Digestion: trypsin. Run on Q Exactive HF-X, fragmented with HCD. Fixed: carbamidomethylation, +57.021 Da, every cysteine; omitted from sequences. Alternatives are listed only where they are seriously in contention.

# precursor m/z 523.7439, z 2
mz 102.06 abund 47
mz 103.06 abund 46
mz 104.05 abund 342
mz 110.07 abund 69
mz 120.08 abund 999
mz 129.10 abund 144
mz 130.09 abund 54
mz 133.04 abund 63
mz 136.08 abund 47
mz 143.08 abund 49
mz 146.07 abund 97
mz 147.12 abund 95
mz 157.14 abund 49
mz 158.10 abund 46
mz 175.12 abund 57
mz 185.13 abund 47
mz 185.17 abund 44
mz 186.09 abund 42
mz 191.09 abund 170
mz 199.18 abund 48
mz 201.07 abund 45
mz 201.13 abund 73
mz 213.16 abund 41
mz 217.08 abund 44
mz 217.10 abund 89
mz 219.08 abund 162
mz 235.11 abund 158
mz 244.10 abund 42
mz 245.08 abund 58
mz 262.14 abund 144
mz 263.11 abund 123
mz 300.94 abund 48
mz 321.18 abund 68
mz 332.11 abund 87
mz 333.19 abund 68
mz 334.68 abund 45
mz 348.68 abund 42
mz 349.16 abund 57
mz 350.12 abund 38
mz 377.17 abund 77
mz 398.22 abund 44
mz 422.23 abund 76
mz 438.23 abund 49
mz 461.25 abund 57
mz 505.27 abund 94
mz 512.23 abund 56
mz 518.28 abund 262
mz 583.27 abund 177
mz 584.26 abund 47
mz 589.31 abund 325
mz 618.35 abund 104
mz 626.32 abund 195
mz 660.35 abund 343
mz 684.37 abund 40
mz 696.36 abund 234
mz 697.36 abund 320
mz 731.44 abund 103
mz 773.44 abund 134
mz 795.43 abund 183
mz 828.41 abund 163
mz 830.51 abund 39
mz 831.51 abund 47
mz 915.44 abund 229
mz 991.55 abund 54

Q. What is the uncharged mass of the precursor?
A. Subtract 1.00728 from the m/z and multiply the result by 2: 1045.473 Da.

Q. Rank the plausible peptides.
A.
1. MSMAGFTSSK: 0.99

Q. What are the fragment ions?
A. 147.12 [y1], 321.18 [y3], 422.23 [y4], 626.32 [y6], 697.36 [y7], 828.41 [y8], 915.44 [y9], 219.08 [b2], 350.12 [b3], 129.10 [y1-H2O], 130.09 [y1-NH3], 201.07 [b2-H2O], 332.11 [b3-H2O], 191.09 [a2], 104.05 [immonium M], 120.08 [immonium F]
Probable co-eluting peptide: FDENACVIIKDDK, 3+, precursor 522.93. Ions: 262.14 [y2], 263.11 [b2], 377.17 [y3], 505.27 [y4], 618.35 [y5], 731.44 [y6], 830.51 [y7]